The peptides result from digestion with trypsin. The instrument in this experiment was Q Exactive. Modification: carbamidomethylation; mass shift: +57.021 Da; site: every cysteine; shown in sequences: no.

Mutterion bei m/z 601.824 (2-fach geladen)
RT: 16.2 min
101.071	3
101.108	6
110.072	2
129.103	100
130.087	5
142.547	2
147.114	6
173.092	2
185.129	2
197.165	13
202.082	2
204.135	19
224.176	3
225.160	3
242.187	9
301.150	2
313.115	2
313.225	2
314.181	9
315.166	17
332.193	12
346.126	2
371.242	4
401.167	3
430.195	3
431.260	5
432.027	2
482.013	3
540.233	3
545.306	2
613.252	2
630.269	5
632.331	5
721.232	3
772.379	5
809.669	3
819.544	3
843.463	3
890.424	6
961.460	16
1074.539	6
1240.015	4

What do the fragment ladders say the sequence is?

Converting the precursor at m/z 601.824 (2+) to neutral mass gives 1201.633 Da.

Starting from water plus a proton (19.018), the y series reads from the C-terminus:
y1 147.114: +128.096 = K
y2 204.135: +57.021 = G
y3 332.193: +128.058 = Q
y4 431.260: +99.067 = V
y5 545.306: +114.046 = N
y6 632.331: +87.025 = S
y8 890.424: +258.093 = a gap consistent with E + E
y9 961.460: +71.036 = A
y10 1074.539: +113.079 = L/I
From: last y ion; to: whole peptide (MH+); difference: 128.10 = K

b series | from N-terminus | start H+ (1.007):
b2 242.187: +241.180 = a gap, perhaps K + L/I
b3 313.225: +71.038 = A
b(n) 772.379: +459.154 = a gap, not read here

Together the steps give KLA<gap 258.093>SNVQGK, with each open stretch written as its mass. Mass does not tell L from I, so L stands for either.

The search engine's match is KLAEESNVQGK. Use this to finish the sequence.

258.093: EE, 258.085 by calculation
Calculated mass 1201.630 Da; observed 1201.633 Da.

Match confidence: very strong
Assigned peaks:
147.114	y1
204.135	y2
332.193	y3
431.260	y4
545.306	y5
632.331	y6
890.424	y8
961.460	y9
1074.539	y10
242.187	b2
313.225	b3
772.379	b7
129.103	y1-H2O
130.087	y1-NH3
314.181	y3-H2O
315.166	y3-NH3
224.176	b2-H2O
225.160	b2-NH3
101.108	a1
185.129	int(LA)
202.082	int(SN)
301.150	int(SNV)
346.126	int(EES)
430.195	int(ESNV)
101.071	immonium Q